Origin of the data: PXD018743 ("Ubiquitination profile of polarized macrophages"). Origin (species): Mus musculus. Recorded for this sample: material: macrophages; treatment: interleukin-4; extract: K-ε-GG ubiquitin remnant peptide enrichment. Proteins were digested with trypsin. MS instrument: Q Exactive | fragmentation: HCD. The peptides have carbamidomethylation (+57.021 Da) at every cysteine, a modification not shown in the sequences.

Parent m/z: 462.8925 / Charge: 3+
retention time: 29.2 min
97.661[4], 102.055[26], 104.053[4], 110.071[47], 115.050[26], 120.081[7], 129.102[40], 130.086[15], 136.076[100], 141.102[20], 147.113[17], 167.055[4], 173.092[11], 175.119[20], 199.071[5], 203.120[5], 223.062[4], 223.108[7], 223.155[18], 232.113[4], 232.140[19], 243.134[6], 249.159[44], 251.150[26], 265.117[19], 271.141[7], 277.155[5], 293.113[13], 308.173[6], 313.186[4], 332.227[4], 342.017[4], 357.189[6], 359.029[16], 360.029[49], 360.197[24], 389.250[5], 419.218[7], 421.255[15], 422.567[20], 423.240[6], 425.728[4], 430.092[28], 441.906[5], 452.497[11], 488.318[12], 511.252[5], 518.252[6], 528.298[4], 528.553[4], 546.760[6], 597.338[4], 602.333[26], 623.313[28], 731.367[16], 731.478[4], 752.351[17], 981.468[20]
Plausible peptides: {"LYESYEK[GG]QGR": 0.99}
Mods: a diglycine remnant of ubiquitin on K7
Chemical formula: C60H91N17O21
Explained intensity: 35%
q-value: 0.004
Source protein: Ribonucleoside-diphosphate reductase large subunit (Rrm1, P07742)
Organism: Mus musculus
What each peak is: 175.119 is y1; 232.140 is y2; 360.197 is y3; 602.333 is y4; 731.367 is y5; 981.468 is y7; 277.155 is b2; 357.189 is y5-H2O++; 546.760 is y8-H2O++; 249.159 is a2; 102.055 is immonium E; 136.076 is immonium Y